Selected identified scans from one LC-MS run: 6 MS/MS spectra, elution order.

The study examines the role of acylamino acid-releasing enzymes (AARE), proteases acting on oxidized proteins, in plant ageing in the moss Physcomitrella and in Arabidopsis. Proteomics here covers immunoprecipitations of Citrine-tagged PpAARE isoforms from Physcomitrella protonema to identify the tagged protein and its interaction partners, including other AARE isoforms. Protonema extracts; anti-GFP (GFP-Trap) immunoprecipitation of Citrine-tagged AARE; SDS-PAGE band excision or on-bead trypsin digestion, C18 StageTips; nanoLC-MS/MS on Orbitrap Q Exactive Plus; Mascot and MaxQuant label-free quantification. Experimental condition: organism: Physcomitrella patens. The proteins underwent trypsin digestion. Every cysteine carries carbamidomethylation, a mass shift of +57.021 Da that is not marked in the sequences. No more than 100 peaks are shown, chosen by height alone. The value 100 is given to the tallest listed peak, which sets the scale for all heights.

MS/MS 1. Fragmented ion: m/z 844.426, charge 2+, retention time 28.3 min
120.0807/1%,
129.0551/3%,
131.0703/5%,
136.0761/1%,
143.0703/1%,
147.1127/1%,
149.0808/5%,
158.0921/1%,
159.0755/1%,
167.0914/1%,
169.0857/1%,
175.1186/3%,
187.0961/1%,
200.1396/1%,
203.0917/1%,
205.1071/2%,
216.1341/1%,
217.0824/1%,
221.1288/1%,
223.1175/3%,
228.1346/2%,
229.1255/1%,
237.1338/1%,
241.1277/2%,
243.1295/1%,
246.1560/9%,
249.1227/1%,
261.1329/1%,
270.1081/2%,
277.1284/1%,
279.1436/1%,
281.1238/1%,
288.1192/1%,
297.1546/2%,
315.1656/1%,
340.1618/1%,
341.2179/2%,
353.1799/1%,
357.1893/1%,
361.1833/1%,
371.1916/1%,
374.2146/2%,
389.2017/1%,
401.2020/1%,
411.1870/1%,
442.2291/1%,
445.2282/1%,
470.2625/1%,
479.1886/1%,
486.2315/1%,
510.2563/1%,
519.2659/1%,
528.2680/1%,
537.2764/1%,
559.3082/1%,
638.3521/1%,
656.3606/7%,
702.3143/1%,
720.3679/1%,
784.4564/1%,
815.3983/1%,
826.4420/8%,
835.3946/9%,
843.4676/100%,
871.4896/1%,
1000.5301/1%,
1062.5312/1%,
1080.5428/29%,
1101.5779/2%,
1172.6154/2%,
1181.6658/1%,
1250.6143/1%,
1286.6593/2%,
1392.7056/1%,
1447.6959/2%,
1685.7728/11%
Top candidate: ASELNATESKPPSEVK isolated at M+1 (0.85)
Cleavages seen: 11 of 15; Order taken from the database: A1-S2, P12-V15
Marked peaks: 147.1127 y1, 159.0755 b2, 270.1081 b3-H2O, 288.1192 b3, 401.2020 b4, 445.2282 y4-NH3, 559.3082 y5, 638.3521 y6-H2O, 656.3606 y6, 784.4564 y7, 871.4896 y8, 1000.5301 y9, 1101.5779 y10, 1172.6154 y11, 1286.6593 y12

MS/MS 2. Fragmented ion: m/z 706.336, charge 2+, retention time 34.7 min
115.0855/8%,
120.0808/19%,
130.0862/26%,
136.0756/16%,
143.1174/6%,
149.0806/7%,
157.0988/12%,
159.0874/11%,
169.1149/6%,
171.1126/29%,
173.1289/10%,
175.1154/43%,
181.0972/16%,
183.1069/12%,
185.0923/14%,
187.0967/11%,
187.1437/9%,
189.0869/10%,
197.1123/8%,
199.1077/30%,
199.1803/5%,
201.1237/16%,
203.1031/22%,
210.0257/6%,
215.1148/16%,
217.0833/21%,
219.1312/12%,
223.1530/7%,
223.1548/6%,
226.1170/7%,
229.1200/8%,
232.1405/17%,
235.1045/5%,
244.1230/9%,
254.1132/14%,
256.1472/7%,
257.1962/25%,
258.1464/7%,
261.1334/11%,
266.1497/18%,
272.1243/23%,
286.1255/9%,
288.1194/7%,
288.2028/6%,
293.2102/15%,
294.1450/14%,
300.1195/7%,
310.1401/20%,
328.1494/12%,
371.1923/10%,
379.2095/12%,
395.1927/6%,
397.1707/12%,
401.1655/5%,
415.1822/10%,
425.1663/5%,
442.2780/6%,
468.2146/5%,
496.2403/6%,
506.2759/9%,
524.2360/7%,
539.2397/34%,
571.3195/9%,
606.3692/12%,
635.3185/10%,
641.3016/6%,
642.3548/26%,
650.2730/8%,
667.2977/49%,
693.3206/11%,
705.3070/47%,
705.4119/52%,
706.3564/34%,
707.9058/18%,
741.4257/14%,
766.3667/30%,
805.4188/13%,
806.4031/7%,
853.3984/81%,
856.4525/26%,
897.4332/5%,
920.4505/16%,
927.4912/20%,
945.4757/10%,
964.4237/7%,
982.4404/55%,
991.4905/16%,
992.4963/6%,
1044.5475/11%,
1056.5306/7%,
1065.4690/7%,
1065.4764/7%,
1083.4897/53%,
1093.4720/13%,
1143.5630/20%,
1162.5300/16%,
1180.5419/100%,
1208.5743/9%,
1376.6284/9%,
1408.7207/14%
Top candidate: TTSEADVAEALM[Oxidation]R isolated at M+2 (0.90)
Cleavages seen: 6 of 12; Order taken from the database: S3-E4, V7-A8, A10-R13
Marked peaks: 185.0923 b2-H2O, 203.1031 b2, 272.1243 b3-H2O, 401.1655 b4-H2O, 442.2780 y4-CH4SO, 506.2759 y4, 571.3195 y5-CH4SO, 635.3185 y5, 642.3548 y6-CH4SO, 741.4257 y7-CH4SO, 805.4188 y7, 856.4525 y8-CH4SO, 920.4505 y8, 927.4912 y9-CH4SO, 991.4905 y9, 992.4963 y9 M+1, 1056.5306 y10-CH4SO, 1143.5630 y11-CH4SO

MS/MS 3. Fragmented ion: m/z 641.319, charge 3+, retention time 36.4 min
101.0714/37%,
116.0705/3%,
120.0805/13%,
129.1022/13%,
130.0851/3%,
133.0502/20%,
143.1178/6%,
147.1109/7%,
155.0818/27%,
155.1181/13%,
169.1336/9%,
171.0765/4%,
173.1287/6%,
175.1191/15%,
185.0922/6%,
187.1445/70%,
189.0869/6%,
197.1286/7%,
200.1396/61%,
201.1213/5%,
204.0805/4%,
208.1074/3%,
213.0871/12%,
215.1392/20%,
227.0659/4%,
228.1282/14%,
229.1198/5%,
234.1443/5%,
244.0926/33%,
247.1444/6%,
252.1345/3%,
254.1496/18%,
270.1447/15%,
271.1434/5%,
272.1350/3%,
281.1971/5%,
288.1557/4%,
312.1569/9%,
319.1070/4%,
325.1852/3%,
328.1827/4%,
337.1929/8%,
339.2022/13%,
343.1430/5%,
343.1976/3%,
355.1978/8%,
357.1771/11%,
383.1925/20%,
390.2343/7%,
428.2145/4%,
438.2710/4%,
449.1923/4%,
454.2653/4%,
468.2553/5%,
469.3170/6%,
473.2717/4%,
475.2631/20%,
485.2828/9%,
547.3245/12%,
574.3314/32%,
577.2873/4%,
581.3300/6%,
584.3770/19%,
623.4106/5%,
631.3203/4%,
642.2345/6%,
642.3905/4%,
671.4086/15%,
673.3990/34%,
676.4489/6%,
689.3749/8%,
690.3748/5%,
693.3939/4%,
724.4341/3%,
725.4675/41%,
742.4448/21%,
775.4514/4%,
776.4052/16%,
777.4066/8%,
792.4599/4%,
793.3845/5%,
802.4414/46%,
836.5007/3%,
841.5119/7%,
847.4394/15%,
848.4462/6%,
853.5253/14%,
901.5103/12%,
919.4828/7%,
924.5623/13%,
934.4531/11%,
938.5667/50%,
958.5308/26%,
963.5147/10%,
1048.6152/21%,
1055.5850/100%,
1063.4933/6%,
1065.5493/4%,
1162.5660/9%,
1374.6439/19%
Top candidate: STVFIPDVESGNVKNCR (0.90)
Cleavages seen: 9 of 16; Cleavage: one end was not made by the enzyme; Order taken from the database: S1-T2, F4-I5, P6-D7, S10-V13, N15-C16
Marked peaks: 120.0805 immonium F, 171.0765 b2-H2O, 175.1191 y1, 189.0869 b2, 270.1447 b3-H2O, 288.1557 b3, 449.1923 y3, 577.2873 y4, 934.4531 y8, 1063.4933 y9, 1162.5660 y10, 1374.6439 y12

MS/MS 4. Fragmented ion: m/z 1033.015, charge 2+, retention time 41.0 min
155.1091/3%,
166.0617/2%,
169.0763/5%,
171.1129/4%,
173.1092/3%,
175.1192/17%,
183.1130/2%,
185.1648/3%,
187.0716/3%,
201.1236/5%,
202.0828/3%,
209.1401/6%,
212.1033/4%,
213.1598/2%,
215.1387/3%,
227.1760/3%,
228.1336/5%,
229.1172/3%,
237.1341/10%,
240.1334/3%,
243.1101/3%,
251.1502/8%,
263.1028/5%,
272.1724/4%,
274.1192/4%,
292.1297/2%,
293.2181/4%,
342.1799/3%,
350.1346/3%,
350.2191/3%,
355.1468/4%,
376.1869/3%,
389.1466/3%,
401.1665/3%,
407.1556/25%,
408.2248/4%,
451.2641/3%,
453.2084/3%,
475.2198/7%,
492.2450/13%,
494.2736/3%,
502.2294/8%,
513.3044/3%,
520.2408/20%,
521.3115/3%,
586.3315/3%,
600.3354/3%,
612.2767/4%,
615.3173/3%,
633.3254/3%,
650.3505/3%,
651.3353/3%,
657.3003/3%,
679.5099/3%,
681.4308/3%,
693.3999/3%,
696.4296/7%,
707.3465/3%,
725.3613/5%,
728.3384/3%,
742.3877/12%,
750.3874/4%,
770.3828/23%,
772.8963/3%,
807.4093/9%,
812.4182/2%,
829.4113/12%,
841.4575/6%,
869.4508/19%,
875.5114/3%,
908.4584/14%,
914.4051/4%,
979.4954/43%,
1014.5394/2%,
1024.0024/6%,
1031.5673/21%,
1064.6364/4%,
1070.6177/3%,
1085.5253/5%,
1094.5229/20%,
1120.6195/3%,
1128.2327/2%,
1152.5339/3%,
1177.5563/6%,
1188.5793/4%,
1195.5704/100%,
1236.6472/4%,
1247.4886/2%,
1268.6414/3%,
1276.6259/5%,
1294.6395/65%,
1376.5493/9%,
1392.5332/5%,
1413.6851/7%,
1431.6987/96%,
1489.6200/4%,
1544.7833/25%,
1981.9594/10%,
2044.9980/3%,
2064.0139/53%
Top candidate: GSFDIIHVTDATGQQFATR isolated at M+1 (0.99)
Cleavages seen: 13 of 18; Order taken from the database: G1-F3, F16-T18
Marked peaks: 175.1192 y1, 183.1130 int VT-H2O, 187.0716 int DA, 201.1236 int VT, 209.1401 int HV-CO, 227.1760 int II, 229.1172 int DI, 237.1341 int HV, 251.1502 int IH, 263.1028 int FD, 274.1192 b3-H2O, 292.1297 b3, 350.1346 int SFD, 350.2191 int IHV, 376.1869 int FDI, 389.1466 b4-H2O, 407.1556 b4, 451.2641 int IHVT, 453.2084 int HVTD, 492.2450 a5, 494.2736 y4, 502.2294 b5-H2O, 520.2408 b5, 615.3173 b6-H2O, 633.3254 b6, 707.3465 y13-H2O^2, 742.3877 a7, 750.3874 y6, 770.3828 b7, 772.8963 y14^2, 807.4093 y7, 841.4575 a8, 869.4508 b8, 908.4584 y8, 979.4954 y9, 1024.0024 precursor-NH3^2, 1085.5253 b10, 1094.5229 y10, 1177.5563 y11-H2O, 1195.5704 y11, 1276.6259 y12-H2O, 1294.6395 y12, 1413.6851 y13-H2O, 1431.6987 y13, 1544.7833 y14, 2064.0139 precursor

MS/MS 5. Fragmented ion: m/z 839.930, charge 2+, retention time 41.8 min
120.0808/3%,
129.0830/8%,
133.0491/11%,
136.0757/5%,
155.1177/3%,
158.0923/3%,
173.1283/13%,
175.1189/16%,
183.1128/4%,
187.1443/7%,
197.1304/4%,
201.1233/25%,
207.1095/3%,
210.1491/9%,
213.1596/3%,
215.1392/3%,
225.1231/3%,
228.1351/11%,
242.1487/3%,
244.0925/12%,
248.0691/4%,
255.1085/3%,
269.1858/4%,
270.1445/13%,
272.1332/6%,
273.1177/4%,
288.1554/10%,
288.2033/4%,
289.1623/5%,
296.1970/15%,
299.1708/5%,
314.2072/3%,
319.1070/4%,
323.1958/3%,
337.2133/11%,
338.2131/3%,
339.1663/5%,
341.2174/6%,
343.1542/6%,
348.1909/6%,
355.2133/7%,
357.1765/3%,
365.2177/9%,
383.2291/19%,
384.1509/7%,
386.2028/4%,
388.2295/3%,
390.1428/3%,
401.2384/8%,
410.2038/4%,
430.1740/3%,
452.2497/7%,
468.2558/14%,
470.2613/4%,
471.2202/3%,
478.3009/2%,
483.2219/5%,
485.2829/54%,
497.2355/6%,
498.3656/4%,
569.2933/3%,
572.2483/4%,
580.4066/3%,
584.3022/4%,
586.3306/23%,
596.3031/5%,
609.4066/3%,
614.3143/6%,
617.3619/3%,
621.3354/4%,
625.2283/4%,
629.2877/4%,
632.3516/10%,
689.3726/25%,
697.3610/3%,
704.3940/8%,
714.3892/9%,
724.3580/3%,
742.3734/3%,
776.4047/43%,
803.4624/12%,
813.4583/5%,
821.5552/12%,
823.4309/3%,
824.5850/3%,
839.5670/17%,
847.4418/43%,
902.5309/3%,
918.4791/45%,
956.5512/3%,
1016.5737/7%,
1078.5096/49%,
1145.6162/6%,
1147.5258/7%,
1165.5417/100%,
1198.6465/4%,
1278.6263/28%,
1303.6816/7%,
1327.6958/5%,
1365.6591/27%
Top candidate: TLCSAENVVSSLELR isolated at M+1 (0.90)
Cleavages seen: 10 of 14; Order taken from the database: T1-L2, S4-A5, S11-E13
Marked peaks: 158.0923 y1-NH3, 175.1189 y1, 187.1443 a2, 197.1304 b2-H2O, 215.1392 b2, 288.2033 y2, 617.3619 y5, 704.3940 y6, 803.4624 y7, 902.5309 y8, 1016.5737 y9, 1145.6162 y10, 1198.6465 y11-H2O, 1303.6816 y12

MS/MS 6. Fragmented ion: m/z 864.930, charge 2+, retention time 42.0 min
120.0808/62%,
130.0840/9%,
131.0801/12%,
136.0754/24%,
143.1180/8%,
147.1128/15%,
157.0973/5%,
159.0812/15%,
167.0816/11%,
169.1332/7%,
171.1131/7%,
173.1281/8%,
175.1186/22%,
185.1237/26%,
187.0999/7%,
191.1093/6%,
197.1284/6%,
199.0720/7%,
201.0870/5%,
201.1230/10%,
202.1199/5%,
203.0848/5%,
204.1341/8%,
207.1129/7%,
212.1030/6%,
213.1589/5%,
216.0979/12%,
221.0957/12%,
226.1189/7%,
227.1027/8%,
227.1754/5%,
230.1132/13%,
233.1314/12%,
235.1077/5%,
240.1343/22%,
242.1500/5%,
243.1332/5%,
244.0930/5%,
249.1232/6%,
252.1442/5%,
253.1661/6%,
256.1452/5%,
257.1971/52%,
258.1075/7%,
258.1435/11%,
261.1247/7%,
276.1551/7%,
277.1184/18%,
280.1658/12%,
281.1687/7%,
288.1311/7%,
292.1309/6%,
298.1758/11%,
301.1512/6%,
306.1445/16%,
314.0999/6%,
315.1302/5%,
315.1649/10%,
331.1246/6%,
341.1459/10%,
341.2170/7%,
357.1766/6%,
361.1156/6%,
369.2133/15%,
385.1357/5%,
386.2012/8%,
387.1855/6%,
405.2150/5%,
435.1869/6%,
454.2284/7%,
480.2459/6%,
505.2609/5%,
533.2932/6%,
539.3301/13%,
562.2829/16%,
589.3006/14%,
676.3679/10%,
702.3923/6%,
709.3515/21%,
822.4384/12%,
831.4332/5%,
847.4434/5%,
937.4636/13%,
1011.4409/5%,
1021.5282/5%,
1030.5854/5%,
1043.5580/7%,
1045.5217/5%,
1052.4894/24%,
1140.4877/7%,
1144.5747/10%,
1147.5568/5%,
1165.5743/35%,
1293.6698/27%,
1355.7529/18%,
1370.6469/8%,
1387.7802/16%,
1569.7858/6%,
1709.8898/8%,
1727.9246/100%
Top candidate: SAFEKLDDIFGTQEK isolated at M+1 (0.99)
Cleavages seen: 12 of 14; Order taken from the database: S1-A2, T12-Q13
Marked peaks: 120.0808 immonium F, 130.0840 y1-NH3, 131.0801 a2, 147.1128 y1, 258.1435 y2-H2O, 276.1551 y2, 288.1311 b3-H2O, 306.1445 b3, 386.2012 y3-H2O, 387.1855 y3-NH3, 405.2150 int FEK, 435.1869 b4, 505.2609 y4, 562.2829 y5, 676.3679 b6, 709.3515 y6, 822.4384 y7, 937.4636 y8, 1052.4894 y9, 1147.5568 y10-H2O, 1165.5743 y10, 1293.6698 y11, 1569.7858 y13